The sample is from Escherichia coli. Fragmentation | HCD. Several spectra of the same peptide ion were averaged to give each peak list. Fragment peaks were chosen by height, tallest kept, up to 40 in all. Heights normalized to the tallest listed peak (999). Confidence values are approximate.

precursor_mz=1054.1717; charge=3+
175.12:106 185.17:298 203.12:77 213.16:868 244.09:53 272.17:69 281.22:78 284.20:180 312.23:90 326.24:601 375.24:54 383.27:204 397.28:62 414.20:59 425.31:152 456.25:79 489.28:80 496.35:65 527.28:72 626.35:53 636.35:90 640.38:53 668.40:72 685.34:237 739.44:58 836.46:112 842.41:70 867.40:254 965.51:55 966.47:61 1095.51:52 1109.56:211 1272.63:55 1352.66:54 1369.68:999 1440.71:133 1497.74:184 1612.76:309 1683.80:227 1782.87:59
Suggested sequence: MVNTNTWQTSLSLQSFNLEVPVDDHER, probability 0.60
Fragment ions:
ion	m/z
y1	175.12
y7	867.40
y8	966.47
y9	1095.51
a2	203.12